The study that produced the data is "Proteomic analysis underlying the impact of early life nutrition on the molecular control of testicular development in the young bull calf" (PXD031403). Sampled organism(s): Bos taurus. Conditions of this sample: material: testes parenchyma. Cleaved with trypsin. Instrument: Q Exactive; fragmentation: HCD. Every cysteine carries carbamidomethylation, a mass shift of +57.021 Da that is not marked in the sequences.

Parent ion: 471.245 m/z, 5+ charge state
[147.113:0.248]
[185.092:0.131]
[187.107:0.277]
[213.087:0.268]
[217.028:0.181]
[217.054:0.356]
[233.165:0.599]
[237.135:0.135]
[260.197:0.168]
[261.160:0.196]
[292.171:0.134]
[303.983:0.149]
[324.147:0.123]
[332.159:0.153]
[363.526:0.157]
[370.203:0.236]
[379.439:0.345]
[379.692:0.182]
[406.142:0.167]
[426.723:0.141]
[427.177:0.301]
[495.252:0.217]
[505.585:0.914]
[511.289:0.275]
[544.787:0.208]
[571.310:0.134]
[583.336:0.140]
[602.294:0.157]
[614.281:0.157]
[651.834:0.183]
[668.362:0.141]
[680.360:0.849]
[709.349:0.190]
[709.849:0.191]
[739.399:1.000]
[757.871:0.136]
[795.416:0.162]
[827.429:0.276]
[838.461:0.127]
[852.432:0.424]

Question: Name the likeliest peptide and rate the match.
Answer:
1. APKVDIDVPDVDVHGPDWHLK - 99%

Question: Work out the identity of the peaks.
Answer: 739.40 -> b7+, 505.59 -> y13+++, 852.43 -> y7+, 511.29 -> b5+, 213.09 -> internal-PD, 147.11 -> y1+, 370.20 -> b7++, 495.25 -> y8++, 544.79 -> y9++, 709.85 -> y12++ M+1, 709.35 -> y12++, 651.83 -> y11++, 260.20 -> y2+, 795.42 -> y6+, 602.29 -> y10++, 363.53 -> y9+++, 426.72 -> y7++, 668.36 -> internal-PKVDID, 583.34 -> y4+, 757.87 -> y13++, 237.14 -> internal-VH, 292.17 -> y4++, 185.09 -> internal-PD-CO, 838.46 -> b8+, 324.15 -> internal-WH

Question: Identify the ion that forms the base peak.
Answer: The signal at m/z 739.399 is annotated b7+: the first 7 residues (APKVDID), charge 1+.